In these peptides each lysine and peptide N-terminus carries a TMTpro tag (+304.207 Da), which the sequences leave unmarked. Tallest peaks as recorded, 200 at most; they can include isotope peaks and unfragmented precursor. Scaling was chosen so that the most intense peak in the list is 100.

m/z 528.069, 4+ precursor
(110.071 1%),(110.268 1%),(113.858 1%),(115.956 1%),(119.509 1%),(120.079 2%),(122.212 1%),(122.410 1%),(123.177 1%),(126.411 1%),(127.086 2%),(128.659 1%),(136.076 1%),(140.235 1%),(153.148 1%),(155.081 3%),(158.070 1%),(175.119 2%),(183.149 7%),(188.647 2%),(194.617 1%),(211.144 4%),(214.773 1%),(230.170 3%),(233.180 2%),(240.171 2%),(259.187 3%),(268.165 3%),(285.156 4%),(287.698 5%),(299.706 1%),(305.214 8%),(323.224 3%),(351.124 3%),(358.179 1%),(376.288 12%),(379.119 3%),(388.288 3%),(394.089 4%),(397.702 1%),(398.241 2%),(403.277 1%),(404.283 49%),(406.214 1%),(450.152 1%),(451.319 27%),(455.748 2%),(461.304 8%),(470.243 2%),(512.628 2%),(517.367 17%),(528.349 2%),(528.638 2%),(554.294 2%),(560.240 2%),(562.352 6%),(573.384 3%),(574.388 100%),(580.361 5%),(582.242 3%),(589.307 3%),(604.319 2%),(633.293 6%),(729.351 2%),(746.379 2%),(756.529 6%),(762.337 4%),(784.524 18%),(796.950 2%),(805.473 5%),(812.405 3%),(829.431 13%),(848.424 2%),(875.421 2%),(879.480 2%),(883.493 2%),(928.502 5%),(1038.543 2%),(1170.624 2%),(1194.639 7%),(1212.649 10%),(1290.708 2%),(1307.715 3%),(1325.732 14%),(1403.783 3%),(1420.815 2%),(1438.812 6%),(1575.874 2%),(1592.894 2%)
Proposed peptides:
1. VLGPLIGVQVPQEK, carrying an aluminium ion in place of three protons (+23.958 Da) at an undetermined site - probable
Source protein: Glutathione S-transferase theta-2 (Gstt2, Q61133)
Protein positions: 118-131
Species: Mus musculus
Observed mass: 2108.247 Da
Ions assigned: b3 = 574.388 | b1 = 404.283 | y1 = 451.319 | b5 = 784.524 | b2 = 517.367 | y9 = 1325.732 | y4 = 829.431 | a1 = 376.288 | y8 = 1212.649 | whole tag = 305.214 | y8-H2O = 1194.639 | internal PL-CO = 183.149 | a5 = 756.529 | y10 = 1438.812 | y5 = 928.502 | internal GVQ = 285.156 | internal PL = 211.144 | y4-NH3 = 812.405 | internal PQE[Cation:Al] = 379.119 | y9-H2O = 1307.715 | internal GP = 155.081 | internal LGP = 268.165 | y12²⁺ = 796.950 | internal GP-CO = 127.086 | internal IGVQ = 398.241 | y6-H2O = 1038.543 | y12 = 1592.894 | y2 = 604.319 | y5-H2O²⁺ = 455.748 | y10-H2O = 1420.815 | y12-NH3 = 1575.874 | y3-NH3²⁺ = 358.179 | y4-H2O²⁺ = 406.214

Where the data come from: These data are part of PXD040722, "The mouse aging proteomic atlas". Sample organism: Mus musculus. Recorded for this sample: strain: C57BL/6J; genotype: wild type; mixed in run: ages 6, 15, 24 and 30 months. Protein cleavage by trypsin. Spectra from Orbitrap Fusion Lumos.